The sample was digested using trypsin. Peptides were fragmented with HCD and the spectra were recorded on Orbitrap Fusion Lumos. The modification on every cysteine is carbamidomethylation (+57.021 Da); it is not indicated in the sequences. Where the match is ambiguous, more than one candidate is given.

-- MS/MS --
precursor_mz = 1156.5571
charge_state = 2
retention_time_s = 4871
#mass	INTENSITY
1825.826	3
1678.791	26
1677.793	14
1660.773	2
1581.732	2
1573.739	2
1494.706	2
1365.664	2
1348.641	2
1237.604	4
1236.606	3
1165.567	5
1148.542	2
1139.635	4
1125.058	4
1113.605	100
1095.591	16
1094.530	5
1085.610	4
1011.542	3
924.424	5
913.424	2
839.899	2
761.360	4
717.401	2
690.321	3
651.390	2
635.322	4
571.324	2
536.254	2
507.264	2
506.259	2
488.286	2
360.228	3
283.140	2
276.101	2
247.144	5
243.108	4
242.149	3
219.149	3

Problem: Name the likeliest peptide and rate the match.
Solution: VFLQM[+15.9949]PSEQAAGLYAGQYVHS
Match confidence: confident

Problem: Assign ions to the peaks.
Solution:
ion	m/z
a2	219.149
int AGL	242.149
y2	243.108
b2	247.144
b3	360.228
b4	488.286
int FLQM[+15.9949]	536.254
b5-64	571.324
b5	635.322
y6	690.321
y7	761.360
y8	924.424
y10	1094.530
y11-17	1148.542
y11	1165.567
y12	1236.606
y12 iso1	1237.604
y16-17	1660.773
y16	1677.793
y16 iso1	1678.791

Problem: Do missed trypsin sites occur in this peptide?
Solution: There are none.

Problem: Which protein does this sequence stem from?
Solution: Collagen alpha-1(VIII) chain (COL8A1, P27658), residues 714 to 734.